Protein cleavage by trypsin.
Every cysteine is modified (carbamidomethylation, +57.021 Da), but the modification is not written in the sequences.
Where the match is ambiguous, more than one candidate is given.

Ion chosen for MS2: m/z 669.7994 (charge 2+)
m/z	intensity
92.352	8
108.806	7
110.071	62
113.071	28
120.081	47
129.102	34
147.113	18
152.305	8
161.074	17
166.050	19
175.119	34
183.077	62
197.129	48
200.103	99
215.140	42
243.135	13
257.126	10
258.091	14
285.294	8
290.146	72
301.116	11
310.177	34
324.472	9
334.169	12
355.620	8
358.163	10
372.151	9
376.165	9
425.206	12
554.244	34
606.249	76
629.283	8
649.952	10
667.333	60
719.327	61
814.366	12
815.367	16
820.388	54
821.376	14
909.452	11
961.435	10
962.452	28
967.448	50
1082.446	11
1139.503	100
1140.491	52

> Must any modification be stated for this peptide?
Modifications to report: none.

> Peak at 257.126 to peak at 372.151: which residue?
Spacing 115.025 -> aspartate (D), residue mass 115.027.

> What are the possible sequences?
1) AQGDFTINSDDR - high

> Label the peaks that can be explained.
y1 at 175.119 | y2 at 290.146 | y5 at 606.249 | y6 at 719.327 | y7 at 820.388 | y8 at 967.448 | y10 at 1139.503 | b2 at 200.103 | b3 at 257.126 | b4 at 372.151 | b2-NH3 at 183.077 | int TI-H2O at 197.129 | int TI at 215.140 | int QGD at 301.116 | imm F at 120.081

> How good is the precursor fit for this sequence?
Using the theoretical m/z of 669.7997, one obtains an error of -0.4 ppm.

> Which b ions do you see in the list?
b2, b3 and b4.